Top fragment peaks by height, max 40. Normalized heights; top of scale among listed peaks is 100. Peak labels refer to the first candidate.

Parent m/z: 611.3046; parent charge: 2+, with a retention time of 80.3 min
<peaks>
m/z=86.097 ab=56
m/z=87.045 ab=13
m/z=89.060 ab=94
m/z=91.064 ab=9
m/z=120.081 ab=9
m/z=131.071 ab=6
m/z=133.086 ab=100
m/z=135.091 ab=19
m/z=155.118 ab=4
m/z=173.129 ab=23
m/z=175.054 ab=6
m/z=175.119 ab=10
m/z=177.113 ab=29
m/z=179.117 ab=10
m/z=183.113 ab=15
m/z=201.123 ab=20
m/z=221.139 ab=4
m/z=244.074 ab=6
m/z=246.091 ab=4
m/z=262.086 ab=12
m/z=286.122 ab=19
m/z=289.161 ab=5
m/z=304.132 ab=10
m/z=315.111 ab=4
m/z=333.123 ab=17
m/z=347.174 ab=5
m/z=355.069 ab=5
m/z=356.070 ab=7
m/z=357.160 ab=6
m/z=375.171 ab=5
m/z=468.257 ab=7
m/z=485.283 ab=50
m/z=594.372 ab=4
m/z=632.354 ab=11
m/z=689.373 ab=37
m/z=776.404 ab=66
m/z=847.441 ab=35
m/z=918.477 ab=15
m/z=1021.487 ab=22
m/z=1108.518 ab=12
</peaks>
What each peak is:
  776.404 y7
  847.441 y8 +A
  262.086 b2 +NM[Oxidation]
  375.171 b3 +L
  244.074 b2-H2O
  357.160 b3-H2O
  347.174 a3
  86.097 imm(L/I)
Peptide matches:
#1 NM[Oxidation]LATPIM[Oxidation]NGK: 85%
Modifications: oxidation on M2 and oxidation on M8; Chemical formula: C50H88N14O17S2; Calculated mass: 1220.5893 Da; Intensity explained: 24%; Bonds covered: 3 of 10; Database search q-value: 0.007; Neutral mass: 1220.595 Da; Order not fixed by the main ion series: N1-M2, T5-K11

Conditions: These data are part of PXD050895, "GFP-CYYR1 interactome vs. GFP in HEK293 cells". The sample derives from Homo sapiens. Experimental condition: strain: HEK293; material: cell lysate; extract: GFP-Trap affinity pull-down. Digestion: trypsin. These are HCD spectra acquired on Q Exactive HF-X.